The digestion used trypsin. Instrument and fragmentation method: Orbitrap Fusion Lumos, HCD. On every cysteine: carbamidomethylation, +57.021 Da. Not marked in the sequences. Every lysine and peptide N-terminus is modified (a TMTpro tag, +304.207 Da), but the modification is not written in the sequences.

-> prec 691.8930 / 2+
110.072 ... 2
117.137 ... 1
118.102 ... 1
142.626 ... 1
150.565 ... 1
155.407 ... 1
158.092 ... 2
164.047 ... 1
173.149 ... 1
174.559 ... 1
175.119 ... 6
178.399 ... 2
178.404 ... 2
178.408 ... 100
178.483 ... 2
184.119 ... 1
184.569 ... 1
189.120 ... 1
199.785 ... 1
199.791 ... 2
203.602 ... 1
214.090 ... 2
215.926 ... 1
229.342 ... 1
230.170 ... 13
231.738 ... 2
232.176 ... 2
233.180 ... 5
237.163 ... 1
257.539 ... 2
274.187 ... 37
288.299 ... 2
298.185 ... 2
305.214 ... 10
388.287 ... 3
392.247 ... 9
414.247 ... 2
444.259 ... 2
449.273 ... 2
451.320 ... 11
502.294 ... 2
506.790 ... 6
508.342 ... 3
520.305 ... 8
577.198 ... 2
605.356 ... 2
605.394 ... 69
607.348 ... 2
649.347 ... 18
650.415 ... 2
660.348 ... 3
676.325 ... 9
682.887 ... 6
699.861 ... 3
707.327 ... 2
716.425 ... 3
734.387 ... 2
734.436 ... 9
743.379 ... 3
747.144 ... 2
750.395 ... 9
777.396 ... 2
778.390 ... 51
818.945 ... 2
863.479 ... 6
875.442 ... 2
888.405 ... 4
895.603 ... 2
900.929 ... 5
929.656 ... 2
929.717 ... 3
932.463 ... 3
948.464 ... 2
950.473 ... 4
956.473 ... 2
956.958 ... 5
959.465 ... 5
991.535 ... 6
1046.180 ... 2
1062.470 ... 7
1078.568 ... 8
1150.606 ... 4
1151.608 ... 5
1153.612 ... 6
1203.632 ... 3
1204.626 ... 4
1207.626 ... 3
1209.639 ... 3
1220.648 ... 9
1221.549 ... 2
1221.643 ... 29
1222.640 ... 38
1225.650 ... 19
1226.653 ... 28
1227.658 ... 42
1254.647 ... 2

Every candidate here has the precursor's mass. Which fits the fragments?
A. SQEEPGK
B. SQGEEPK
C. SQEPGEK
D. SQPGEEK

A, SQEEPGK. Ion types: b and y; matched: 12 for A, 6 for B, 8 for C and 6 for D.

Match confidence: 99%
Annotation: 451.32 [y1], 508.34 [y2], 605.39 [y3], 734.44 [y4], 863.48 [y5], 991.54 [y6], 392.25 [b1], 520.31 [b2], 649.35 [b3], 778.39 [b4], 875.44 [b5], 932.46 [b6], 716.43 [y4-H2O], 502.29 [b2-H2O], 750.40 [a4], 682.89 [parent-H2O++], 305.21 [intact tag]